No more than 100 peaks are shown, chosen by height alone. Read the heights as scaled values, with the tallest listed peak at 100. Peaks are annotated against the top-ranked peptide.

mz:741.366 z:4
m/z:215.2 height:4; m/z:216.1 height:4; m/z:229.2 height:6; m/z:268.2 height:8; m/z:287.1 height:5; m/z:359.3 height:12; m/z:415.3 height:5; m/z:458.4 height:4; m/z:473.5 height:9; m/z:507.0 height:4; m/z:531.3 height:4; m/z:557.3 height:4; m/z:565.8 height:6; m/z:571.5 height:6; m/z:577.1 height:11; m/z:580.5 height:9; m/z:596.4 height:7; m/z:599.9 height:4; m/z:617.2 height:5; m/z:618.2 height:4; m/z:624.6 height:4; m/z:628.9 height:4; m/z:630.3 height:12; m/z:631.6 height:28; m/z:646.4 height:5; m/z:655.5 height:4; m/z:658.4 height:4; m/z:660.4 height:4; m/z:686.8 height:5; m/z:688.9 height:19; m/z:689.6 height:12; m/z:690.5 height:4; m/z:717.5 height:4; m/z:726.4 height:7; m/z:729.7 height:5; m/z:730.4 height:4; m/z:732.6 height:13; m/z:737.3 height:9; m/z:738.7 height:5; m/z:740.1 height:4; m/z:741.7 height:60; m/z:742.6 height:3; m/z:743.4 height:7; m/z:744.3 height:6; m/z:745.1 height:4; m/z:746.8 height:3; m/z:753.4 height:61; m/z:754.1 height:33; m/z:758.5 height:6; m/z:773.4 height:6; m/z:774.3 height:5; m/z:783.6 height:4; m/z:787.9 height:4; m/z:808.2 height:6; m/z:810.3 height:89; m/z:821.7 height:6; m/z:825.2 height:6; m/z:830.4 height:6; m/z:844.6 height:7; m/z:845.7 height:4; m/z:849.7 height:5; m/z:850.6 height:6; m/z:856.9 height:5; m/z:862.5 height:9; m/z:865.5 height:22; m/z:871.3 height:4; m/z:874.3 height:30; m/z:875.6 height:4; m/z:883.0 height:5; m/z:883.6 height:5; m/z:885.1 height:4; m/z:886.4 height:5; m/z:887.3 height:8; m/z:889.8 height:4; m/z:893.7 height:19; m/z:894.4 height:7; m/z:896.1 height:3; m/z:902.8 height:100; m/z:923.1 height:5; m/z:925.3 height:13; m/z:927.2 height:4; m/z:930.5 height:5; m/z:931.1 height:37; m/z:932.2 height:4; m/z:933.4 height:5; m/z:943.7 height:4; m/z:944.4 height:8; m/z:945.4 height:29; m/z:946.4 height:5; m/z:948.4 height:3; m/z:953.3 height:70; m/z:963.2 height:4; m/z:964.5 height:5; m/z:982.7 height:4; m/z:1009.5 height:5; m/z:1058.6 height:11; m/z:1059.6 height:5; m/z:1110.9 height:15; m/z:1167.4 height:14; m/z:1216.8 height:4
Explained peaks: y_3 +LAR (359.3), y_10++ (631.6), y_11++ +D (688.9), y_12++ +E (753.4), y_13++ +L (810.3), y_14++ +Q (874.3), y_15++ +G (902.8), y_16++ +T (953.3), y_19++ +SDI (1110.9), y_20++ +L (1167.4), y_24+++ (931.1), b_4 (415.3), b_6 +SK (630.3), b_7 +L (743.4), b_8 +S (830.4), b_9 +D (945.4), b_9++ (473.5), b_10 +I (1058.6), b_11++ +T (580.5), y_14-H2O+++ (577.1), b_3-H2O (268.2), p-H2O++++ (737.3), b_9 iso1 (946.4), b_10 iso1 (1059.6)
Leading candidate: ATLESKLSDITGQLEDMQERNEDLAR 99%
Modified residues: none | Theoretical neutral mass: 2961.4349 Da | Backbone bonds with an ion: 14 of 25 | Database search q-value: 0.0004 | From protein: Myosin-3 (myo-3, P12844) | Organism: Caenorhabditis elegans | Precursor neutral mass: 2961.435 Da | Stretches of unproven order: A1-T2, L3-E4, S5-K6, M17-D23, L24-R26

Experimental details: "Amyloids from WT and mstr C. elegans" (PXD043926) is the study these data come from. Organism(s): Caenorhabditis elegans. Recorded for this sample: strain: N2; genotype: wild type; material: whole worms; time: young adult; extract: amyloid enrichment (water-recovered, NaCl-precipitated insoluble fraction). The sample was digested using trypsin. Instrument: Orbitrap Fusion Lumos; fragmentation: HCD. Fragment masses are of low resolution, good to about 0.5 m/z.